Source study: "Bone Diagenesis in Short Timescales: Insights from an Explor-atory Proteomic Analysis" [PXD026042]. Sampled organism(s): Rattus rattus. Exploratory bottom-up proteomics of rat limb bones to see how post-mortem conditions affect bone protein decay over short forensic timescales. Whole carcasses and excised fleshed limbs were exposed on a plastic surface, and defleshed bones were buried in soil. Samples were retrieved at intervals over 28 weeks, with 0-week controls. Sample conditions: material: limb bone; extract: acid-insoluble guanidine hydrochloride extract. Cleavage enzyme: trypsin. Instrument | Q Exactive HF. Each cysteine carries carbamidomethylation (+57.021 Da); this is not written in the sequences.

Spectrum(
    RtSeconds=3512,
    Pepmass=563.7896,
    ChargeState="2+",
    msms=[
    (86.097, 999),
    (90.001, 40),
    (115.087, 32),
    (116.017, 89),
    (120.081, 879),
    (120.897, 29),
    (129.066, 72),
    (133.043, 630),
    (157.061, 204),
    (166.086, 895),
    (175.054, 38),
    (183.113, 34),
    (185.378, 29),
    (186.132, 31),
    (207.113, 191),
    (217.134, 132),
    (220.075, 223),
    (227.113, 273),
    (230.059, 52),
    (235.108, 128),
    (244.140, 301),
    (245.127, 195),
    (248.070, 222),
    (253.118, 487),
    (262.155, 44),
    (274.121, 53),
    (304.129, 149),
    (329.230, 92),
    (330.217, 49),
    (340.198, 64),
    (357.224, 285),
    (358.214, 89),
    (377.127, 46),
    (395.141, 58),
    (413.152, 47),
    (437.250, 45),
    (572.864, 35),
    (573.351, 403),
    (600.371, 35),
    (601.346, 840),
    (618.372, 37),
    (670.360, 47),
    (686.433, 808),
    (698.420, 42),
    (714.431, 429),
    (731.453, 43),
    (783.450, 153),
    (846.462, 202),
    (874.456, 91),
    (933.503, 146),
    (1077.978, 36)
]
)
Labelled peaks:
mz,ion
86.097,immonium L/I
120.081,immonium F
133.043,immonium C(cam)
166.086,y1
217.134,int(PF-CO)
220.075,int(CS-CO)
227.113,b2-NH3
230.059,int(CS-H2O)
235.108,y2-H2O
244.140,b2
245.127,int(PF)
248.070,int(CS)
253.118,y2
274.121,int(IC)
329.230,a3
340.198,b3-NH3
357.224,b3
358.214,int(LPF)
395.141,y3-H2O
413.152,y3
437.250,b4-NH3
573.351,a5
601.346,b5
686.433,a6
714.431,b6
846.462,a7
874.456,b7
Interpretation: SRLPFICSF
Estimated probability: 99%
Modifications: only the fixed ones | Formula: C52H79N13O13S | Calculated mass: 1125.5641 Da | Error: +0.5 ppm | Matched intensity: 84% | From protein: Proteoglycan 3 (Predicted) (Prg3, A6HMS6) | Neutral mass: 1125.565 Da